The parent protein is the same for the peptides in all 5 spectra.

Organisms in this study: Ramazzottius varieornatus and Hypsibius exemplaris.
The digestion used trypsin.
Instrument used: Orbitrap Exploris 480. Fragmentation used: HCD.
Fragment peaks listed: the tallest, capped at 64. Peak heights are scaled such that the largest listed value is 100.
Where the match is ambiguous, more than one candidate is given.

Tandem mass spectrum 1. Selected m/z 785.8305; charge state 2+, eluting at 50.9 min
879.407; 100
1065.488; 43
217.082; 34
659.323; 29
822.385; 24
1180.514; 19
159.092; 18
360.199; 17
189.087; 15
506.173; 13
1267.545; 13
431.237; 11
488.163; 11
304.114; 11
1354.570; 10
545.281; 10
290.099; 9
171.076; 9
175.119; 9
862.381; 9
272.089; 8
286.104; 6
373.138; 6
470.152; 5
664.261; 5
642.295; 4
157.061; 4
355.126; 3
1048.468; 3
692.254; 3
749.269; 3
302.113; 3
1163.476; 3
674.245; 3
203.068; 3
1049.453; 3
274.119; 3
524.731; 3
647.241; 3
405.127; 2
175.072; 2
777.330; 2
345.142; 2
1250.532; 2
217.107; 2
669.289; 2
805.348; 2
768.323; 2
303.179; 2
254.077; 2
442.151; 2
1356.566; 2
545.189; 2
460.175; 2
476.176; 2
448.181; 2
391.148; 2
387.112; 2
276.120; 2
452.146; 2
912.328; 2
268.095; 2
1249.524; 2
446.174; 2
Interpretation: TDSSDWGYNNAGQR, 0.99
Explained peaks:
ion	m/z
SS-H2O internal	157.061
Imm-W	159.092
SS internal	175.072
y1	175.119
a2	189.087
DS internal	203.068
b2	217.082
DSS-H2O internal	272.089
DW-CO internal	274.119
a3	276.120
b3-H2O	286.104
DSS internal	290.099
DW internal	302.113
y2	303.179
b3	304.114
y3	360.199
b4-H2O	373.138
b4	391.148
DSSD internal	405.127
y4	431.237
SSDW internal	476.176
b5-H2O	488.163
b5	506.173
y9-NH3^2+	524.731
y5	545.281
y6-NH3	642.295
y6	659.323
a6	664.261
b6-H2O	674.245
b6	692.254
b7	749.269
y7	822.385
y8-NH3	862.381
y8	879.407
y9-NH3	1048.468
y9	1065.488
y10-NH3	1163.476
y10	1180.514
y11-H2O	1249.524
y11-H2O iso1	1250.532
y11	1267.545
y12	1354.570

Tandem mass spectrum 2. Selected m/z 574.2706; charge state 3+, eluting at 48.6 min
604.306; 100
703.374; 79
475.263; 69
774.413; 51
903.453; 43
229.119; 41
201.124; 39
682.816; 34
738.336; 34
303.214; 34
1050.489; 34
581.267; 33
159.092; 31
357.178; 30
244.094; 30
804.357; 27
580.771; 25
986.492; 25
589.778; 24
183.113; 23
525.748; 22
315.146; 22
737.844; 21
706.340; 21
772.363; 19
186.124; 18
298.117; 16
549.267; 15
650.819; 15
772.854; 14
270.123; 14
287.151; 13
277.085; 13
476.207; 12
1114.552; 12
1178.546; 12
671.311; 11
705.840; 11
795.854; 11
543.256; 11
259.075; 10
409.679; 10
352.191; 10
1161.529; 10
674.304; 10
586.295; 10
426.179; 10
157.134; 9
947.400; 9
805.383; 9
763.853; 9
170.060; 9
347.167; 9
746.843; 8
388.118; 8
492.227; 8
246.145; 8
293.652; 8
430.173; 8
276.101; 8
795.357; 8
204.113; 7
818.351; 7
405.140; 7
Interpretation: LDQWQM(+15.99)EAVEGDRK, 0.99
Explained peaks:
ion	m/z
Imm-W	159.092
a2	201.124
b2	229.119
DQ internal	244.094
M(+15.99)E-H2O internal	259.075
QM(+15.99) internal	276.101
M(+15.99)E internal	277.085
QW-CO internal	287.151
y5-H2O^2+	293.652
y2	303.214
QW internal	315.146
y6^2+	352.191
b3	357.178
DQW internal	430.173
y4	475.263
y9^2+	525.748
b4	543.256
y10-H2O^2+	580.771
y10-NH3^2+	581.267
y5-H2O	586.295
y10^2+	589.778
y5	604.306
y11-CH4SO^2+	650.819
b5	671.311
y11-NH3^2+	674.304
y11^2+	682.816
y6	703.374
y12-H2O^2+	737.844
y12-NH3^2+	738.336
y12^2+	746.843
y13-CH4SO^2+	772.363
y7	774.413
y13-H2O^2+	795.357
y13-NH3^2+	795.854
y13^2+	804.357
b6	818.351
y8	903.453
b7	947.400
y9-CH4SO	986.492
y9	1050.489
y10-CH4SO	1114.552
y10-NH3	1161.529
y10	1178.546

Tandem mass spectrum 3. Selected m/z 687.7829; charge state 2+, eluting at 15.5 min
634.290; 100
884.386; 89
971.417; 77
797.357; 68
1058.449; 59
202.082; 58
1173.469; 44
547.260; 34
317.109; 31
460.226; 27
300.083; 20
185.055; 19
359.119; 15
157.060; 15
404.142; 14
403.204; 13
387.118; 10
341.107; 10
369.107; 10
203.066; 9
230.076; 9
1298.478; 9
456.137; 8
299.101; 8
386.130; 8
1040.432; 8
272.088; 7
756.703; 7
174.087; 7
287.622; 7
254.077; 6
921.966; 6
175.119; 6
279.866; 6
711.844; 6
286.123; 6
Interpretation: SNDSSSYSSGGGNR, 0.99
Explained peaks:
ion	m/z
a2	174.087
y1	175.119
b2-NH3	185.055
b2	202.082
DS internal	203.066
ND internal	230.076
b3-H2O	299.101
b3-NH3	300.083
b3	317.109
b4-H2O	386.130
b4-NH3	387.118
y4	403.204
b4	404.142
y5	460.226
y6	547.260
y7	634.290
y8	797.357
y9	884.386
y10	971.417
y11-H2O	1040.432
y11	1058.449
y12	1173.469

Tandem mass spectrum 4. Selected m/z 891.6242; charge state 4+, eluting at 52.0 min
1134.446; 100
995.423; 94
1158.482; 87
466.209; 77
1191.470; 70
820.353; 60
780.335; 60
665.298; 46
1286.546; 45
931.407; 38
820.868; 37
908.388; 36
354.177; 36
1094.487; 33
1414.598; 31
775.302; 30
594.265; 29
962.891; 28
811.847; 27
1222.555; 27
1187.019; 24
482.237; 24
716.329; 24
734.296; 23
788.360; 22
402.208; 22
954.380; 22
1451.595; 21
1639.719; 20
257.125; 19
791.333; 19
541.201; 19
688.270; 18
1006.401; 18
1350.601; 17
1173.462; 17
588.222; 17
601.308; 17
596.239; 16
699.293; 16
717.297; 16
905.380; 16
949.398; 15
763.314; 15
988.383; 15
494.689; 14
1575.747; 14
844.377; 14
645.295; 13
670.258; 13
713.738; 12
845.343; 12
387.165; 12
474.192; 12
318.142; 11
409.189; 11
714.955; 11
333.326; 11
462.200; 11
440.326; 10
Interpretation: NDSHSFSSSGQGPYGSSGANPQQQYSQDAQGSM(+15.99)R, 0.99
Explained peaks:
ion	m/z
QQ internal	257.125
PQQ internal	354.177
y4-CH4SO	402.208
y3	409.189
y4	466.209
PQQQ internal	482.237
b10-H2O^2+	494.689
b5	541.201
y5	594.265
b12^2+	596.239
y6-CH4SO	601.308
y6	665.298
b6-H2O	670.258
b6	688.270
y12-NH3^2+	699.293
y7-CH4SO	716.329
b14-H2O^2+	717.297
y7-NH3	763.314
b7	775.302
y7	780.335
y14-CH4SO^2+	788.360
y14-NH3^2+	811.847
y14^2+	820.353
y8	908.388
b20-NH3^2+	954.380
b20^2+	962.891
b10-H2O	988.383
y9	995.423
b10	1006.401
y10-CH4SO	1094.487
b11	1134.446
y10	1158.482
b12-H2O	1173.462
y22^2+	1187.019
b12	1191.470
y11-CH4SO	1222.555
y11	1286.546
y12-CH4SO	1350.601
y12	1414.598
b14	1451.595
y14	1639.719

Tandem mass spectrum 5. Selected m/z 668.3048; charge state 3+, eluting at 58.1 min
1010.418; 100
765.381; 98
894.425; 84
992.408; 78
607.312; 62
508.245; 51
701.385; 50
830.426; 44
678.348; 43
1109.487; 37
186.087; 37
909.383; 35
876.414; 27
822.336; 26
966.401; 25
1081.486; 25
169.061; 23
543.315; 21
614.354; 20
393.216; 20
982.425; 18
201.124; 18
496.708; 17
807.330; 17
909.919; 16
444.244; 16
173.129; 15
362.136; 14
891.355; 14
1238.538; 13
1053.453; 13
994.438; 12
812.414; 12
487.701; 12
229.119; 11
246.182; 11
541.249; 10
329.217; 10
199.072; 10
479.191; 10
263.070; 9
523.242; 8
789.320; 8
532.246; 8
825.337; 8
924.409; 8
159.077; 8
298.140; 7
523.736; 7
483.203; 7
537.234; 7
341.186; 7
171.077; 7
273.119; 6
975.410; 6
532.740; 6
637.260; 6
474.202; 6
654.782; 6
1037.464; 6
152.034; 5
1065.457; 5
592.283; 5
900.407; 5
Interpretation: GQSYRDDSTVESAVDM(+15.99)VK, 0.99
Explained peaks:
ion	m/z
SA internal	159.077
b2-NH3	169.061
TV-CO internal	173.129
b2	186.087
TV internal	201.124
VE internal	229.119
y2	246.182
DM(+15.99) internal	263.070
b3	273.119
y3-CH4SO	329.217
VDM(+15.99) internal	362.136
y3	393.216
y4-CH4SO	444.244
b9-H2O^2+	496.708
y4	508.245
y5-CH4SO	543.315
b5	592.283
y5	607.312
y6-CH4SO	614.354
y6	678.348
y7-CH4SO	701.385
y7	765.381
b7	822.336
y8-CH4SO	830.426
y8-H2O	876.414
b8-H2O	891.355
y8	894.425
y16-H2O^2+	900.407
a9	982.425
b9-H2O	992.408
b9	1010.418
a10	1081.486
b10	1109.487
b11	1238.538

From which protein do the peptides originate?
Tardigrade-unique protein with predicted mitochondria targeting peptide 3 (ATPM3, A0A0E3VIU6, Ramazzottius varieornatus).

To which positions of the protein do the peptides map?
LDQWQMEAVEGDRK (198-211), SNDSSSYSSGGGNR (258-271), NDSHSFSSSGQGPYGSSGANPQQQYSQDAQGSMR (727-760), TDSSDWGYNNAGQR (785-798), GQSYRDDSTVESAVDMVK (799-816).

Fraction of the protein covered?
10% of the protein: 94 of 896 residues.